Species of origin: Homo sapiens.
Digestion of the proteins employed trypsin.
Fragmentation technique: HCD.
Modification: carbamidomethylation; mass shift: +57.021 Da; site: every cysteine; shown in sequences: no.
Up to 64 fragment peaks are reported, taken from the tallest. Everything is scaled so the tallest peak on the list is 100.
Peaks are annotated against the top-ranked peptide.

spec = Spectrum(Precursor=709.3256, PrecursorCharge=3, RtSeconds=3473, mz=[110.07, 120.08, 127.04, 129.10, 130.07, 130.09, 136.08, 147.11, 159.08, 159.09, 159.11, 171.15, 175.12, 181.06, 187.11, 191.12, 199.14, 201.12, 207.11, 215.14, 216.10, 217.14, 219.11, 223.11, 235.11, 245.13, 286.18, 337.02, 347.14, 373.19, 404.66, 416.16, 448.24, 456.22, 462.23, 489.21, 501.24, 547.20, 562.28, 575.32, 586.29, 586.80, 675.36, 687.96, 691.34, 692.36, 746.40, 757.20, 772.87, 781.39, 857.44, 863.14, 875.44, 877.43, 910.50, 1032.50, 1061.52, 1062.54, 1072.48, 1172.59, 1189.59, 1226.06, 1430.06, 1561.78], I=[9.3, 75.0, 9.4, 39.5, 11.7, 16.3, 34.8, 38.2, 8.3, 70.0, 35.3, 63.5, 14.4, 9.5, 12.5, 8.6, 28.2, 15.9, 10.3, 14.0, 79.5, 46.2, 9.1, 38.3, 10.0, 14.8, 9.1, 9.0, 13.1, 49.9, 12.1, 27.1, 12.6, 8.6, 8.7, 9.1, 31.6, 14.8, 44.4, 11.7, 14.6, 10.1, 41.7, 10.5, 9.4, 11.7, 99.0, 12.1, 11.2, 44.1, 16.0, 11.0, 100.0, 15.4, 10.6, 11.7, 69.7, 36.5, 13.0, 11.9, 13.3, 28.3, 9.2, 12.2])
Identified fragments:
147.11: y1 +K
448.24: y4 +DSV
562.28: y5 +N
675.36: y6 +L
746.40: y7 +A
875.44: y8 +E
1061.52: y9 +W
1189.59: y10 +Q
1561.78: y13 +PFQ
781.39: y13++
216.10: b2 +SQ
347.14: b3 +M
129.10: y1-H2O
130.09: y1-NH3
857.44: y8-H2O
586.29: y10-H2O++
772.87: y13-NH3++
416.16: b4-H2O
547.20: b5-H2O
159.11: int SV-CO
187.11: int SV
245.13: int PF
373.19: int PFQ
501.24: int PFQQ
120.08: imm(F)
159.09: imm(W)
Plausible peptides:
1. SQMSMPFQQWEALNDSVK, very strong, 99%
PTMs: none
Precursor error: -2.8 ppm
Intensity explained: 62%
Species: Homo sapiens
Neutral mass: 2124.955 Da